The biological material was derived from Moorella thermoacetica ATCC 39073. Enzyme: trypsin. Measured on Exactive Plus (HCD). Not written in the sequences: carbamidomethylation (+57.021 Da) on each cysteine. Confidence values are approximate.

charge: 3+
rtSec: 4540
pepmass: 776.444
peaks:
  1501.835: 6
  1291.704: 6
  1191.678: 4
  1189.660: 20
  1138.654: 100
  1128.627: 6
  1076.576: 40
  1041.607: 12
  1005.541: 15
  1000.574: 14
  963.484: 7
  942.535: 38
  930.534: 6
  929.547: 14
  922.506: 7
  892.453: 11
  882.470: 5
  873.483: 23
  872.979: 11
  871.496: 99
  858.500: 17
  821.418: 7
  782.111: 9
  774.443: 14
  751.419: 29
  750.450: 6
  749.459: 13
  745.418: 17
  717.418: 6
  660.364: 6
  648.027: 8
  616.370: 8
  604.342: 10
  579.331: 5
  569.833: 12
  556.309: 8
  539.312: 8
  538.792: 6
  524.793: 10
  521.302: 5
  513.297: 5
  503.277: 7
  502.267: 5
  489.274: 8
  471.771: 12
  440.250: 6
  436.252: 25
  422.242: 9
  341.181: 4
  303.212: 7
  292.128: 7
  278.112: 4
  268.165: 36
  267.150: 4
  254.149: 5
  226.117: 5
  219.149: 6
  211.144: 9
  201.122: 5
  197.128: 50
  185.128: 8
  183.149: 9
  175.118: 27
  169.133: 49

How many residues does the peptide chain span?
It has 22 residues.

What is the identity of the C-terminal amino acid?
Arginine, symbol R.

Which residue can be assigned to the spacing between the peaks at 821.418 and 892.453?
The residue mass of alanine (A) is 71.037, which matches the gap of 71.035.

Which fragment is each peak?
m/z 175.118: y(1)
m/z 604.342: y(5)
m/z 717.418: y(6)
m/z 774.443: y(7)
m/z 871.496: y(8)
m/z 436.252: y(8)++
m/z 942.535: y(9)
m/z 471.771: y(9)++
m/z 1041.607: y(10)
m/z 521.302: y(10)++
m/z 1138.654: y(11)
m/z 569.833: y(11)++
m/z 1128.627: y(21)++
m/z 821.418: b(7)
m/z 892.453: b(8)
m/z 1005.541: b(9)
m/z 503.277: b(9)++
m/z 1076.576: b(10)
m/z 538.792: b(10)++
m/z 1189.660: b(11)
m/z 169.133: internal PV-CO
m/z 183.149: internal IP-CO
m/z 185.128: internal AL
m/z 197.128: internal PV
m/z 211.144: internal IP
m/z 226.117: internal APG
m/z 268.165: internal PVA
m/z 422.242: internal PVAPG

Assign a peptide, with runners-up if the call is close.
1. APTFKEFALAIPVAPGLTNTLR: 99%

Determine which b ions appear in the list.
b7, b8, b9, b10 and b11.

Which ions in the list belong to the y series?
y1, y5, y6, y7, y8, y9, y10, y11 and y21.

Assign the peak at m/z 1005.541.
Peak at m/z 1005.541, assigned b(9): the first 9 residues (APTFKEFAL), charge 1+.

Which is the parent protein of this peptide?
1,2-diacylglycerol 3-glucosyltransferase (Moth_1133, Q2RJE2), residues 59 to 80 (not unique: other genes encoding it, 1).